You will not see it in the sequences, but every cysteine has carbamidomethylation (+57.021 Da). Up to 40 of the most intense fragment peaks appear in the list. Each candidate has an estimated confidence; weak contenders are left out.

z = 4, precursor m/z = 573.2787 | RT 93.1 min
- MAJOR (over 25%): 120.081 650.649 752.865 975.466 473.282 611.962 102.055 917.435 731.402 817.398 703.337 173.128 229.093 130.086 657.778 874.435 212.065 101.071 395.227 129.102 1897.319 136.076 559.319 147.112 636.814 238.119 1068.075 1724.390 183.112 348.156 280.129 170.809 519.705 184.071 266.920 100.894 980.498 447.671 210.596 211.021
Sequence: NNIDSLEVDYLVSPNALTFK and a calcium ion in place of two protons (+37.947 Da), position not fixed by the fragments
Est. probability: 40%
Neutral mass: 2289.086 Da
Annotated peaks:
120.081,immonium F
752.865,y13++
102.055,immonium E
917.435,y16++
817.398,y14++
703.337,y12++
229.093,b2
130.086,y1-NH3
212.065,b2-NH3
395.227,y3
129.102,y1-H2O
136.076,immonium Y
147.112,y1

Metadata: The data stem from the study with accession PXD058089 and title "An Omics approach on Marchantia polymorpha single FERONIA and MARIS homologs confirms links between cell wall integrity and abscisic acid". The specimen is from Marchantia polymorpha. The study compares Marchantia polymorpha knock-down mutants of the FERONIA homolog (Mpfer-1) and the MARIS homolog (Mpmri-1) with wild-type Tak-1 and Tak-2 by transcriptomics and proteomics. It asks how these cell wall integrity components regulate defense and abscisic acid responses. The sample: run type: fraction series; material: thallus with rhizoids; pooled conditions: Tak-1, Tak-2, Mpfer-1, Mpmri-1; extract: strong cation exchange fractionation; fraction: SCX fraction 6. Proteins were subjected to digestion with trypsin. Fragmentation: HCD; instrument: Q Exactive Plus.